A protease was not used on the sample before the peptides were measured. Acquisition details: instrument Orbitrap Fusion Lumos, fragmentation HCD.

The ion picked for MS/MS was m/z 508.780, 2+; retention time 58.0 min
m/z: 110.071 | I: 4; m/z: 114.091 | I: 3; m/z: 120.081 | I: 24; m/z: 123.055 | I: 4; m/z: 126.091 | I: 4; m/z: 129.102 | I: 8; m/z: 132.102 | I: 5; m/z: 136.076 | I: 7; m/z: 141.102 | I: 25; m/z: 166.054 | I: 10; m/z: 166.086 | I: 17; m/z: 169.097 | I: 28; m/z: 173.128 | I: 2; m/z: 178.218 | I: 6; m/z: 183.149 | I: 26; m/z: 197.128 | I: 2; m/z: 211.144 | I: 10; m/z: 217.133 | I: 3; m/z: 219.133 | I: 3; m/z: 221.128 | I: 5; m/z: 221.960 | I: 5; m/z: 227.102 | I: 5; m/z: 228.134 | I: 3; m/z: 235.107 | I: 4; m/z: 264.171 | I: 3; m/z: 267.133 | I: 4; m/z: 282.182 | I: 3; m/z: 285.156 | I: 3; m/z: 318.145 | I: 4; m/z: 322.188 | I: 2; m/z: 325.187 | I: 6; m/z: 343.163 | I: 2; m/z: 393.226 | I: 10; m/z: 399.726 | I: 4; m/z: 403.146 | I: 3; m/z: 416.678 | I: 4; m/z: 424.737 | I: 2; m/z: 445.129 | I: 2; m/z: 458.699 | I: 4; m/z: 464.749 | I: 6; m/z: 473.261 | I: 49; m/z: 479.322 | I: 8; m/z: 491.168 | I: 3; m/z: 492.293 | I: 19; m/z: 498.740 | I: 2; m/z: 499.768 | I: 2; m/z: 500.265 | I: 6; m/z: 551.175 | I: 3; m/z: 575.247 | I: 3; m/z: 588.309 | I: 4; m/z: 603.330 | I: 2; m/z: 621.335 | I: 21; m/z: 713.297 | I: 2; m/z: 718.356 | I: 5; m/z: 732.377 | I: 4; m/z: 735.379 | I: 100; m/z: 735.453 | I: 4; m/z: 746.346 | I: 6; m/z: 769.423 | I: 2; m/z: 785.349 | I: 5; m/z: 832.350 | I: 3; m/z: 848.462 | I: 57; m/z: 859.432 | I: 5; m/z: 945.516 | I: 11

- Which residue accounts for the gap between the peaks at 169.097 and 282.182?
  The difference is 113.085, which corresponds to leucine or isoleucine (L/I), residue mass 113.084.

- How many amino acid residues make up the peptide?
  The peptide has 9 residues.

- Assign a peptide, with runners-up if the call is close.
  APINEVARF, probability 99%

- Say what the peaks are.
  y(1) (166.086), y(2) (322.188), y(3) (393.226), y(4) (492.293), y(5) (621.335), y(6) (735.379), y(7) (848.462), y(7)++ (424.737), y(8) (945.516), y(8)++ (473.261), b(2) (169.097), b(3) (282.182), y(5)-H2O (603.330), y(6)-NH3 (718.356), y(8)-NH3++ (464.749), b(3)-H2O (264.171), a(2) (141.102), p-NH3++ (500.265), internal PI-CO (183.149), internal PI (211.144), internal IN (228.134), internal PIN (325.187), internal NEV (343.163), imm F (120.081)

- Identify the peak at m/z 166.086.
  m/z 166.086 is due to y(1), that is, the last residue (F), charge 1+.